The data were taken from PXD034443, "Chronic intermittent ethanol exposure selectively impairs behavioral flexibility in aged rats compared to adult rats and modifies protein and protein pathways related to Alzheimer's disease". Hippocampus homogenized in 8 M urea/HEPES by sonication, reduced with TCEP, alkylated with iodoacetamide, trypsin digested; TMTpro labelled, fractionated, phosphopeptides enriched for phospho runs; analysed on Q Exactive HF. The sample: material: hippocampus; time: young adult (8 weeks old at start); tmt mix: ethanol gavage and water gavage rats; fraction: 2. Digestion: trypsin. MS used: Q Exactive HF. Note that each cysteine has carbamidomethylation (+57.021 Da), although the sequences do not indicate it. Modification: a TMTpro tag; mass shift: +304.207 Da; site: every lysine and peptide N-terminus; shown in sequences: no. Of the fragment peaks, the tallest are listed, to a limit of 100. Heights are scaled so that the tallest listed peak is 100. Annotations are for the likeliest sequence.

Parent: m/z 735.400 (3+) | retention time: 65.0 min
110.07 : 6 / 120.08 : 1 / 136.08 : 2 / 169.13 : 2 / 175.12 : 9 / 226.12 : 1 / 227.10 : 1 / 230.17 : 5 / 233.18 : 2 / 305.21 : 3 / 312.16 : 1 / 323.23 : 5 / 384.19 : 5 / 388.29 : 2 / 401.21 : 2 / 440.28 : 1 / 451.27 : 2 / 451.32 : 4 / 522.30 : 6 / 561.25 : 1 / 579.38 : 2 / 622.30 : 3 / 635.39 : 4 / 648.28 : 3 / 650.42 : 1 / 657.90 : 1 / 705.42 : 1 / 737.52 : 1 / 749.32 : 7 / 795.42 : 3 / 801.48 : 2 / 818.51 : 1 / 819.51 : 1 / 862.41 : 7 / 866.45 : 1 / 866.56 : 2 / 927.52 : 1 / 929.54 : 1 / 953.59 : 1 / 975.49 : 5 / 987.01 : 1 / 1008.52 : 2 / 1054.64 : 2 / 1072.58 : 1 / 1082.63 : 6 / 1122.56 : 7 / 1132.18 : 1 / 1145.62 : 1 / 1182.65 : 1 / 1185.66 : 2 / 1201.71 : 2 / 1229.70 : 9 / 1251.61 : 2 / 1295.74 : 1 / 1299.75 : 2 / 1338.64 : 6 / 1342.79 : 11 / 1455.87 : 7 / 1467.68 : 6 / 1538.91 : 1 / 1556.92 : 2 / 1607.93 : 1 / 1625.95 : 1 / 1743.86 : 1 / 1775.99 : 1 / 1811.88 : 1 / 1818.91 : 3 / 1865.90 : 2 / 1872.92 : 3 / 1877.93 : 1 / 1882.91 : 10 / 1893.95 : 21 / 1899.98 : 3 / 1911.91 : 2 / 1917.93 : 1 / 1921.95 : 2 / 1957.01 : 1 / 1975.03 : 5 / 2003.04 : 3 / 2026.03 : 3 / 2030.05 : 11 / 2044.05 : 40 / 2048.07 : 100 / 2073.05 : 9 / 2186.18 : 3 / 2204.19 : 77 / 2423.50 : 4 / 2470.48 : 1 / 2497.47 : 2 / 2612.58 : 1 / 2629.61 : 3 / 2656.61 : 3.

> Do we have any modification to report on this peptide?
No modifications to list.

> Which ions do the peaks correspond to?
  120.08 F immonium
  175.12 y1
  305.21 whole tag
  384.19 y3-17
  401.21 y3
  561.25 y4
  648.28 y5
  737.52 b1
  749.32 y6
  862.41 y7
  866.56 b2
  953.59 b3
  975.49 y8
  1054.64 a4
  1082.63 b4
  1122.56 y9
  1201.71 a5
  1229.70 b5
  1251.61 y10
  1338.64 y11
  1342.79 b6
  1455.87 b7
  1467.68 y12
  1538.91 b8-18
  1556.92 b8
  1625.95 b9-18
  2204.19 prec

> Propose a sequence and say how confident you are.
KESEFLLTSCPER (99%)

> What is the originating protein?
IgG receptor FcRn large subunit p51 (Fcgrt, P13599), residues 174 to 186.